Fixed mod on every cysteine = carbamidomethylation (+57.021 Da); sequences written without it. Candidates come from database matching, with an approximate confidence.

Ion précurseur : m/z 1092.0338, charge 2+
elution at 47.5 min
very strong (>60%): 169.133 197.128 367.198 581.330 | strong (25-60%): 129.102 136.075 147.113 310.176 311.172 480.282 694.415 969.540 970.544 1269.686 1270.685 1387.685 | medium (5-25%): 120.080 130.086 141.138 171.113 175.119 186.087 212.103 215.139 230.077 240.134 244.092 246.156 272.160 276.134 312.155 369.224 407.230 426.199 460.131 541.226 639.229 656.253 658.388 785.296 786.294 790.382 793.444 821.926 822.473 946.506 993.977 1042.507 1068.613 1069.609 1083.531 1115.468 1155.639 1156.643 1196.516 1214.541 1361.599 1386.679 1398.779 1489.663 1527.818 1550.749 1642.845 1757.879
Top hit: [+26.0157]-VADDDDEKNSVFQITLGYK (0.70); else another sequence or form (0.30)
Observed mass: 2182.053 Da
Fragment matches:
147.113,y1
310.176,y2
367.198,y3
480.282,y4
581.330,y5
694.415,y6
822.473,y7
969.540,y8
1068.613,y9
1155.639,y10
1269.686,y11
993.977,y17++
197.128,b2
312.155,b3
1361.599,b12
1489.663,b13
129.102,y1-H2O
130.086,y1-NH3
639.229,b6-H2O
1196.516,b11-H2O
169.133,a2
1083.531,parent-NH3++
171.113,internal-LG
215.139,internal-IT
272.160,internal-TLG
276.134,internal-FQ
120.080,F immonium
136.075,Y immonium
970.544,y8 isotope
1069.609,y9 isotope
1270.685,y11 isotope

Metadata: The biological source of the sample is Prevotella intermedia ATCC 25611 = DSM 20706. The sample: strain: ATCC 25611; medium: brain-heart infusion and tryptic soy broth with hemin, vitamin K and cysteine; time: 24 h growth. The digesting enzyme was trypsin. For these measurements the instrument was Orbitrap Fusion Lumos.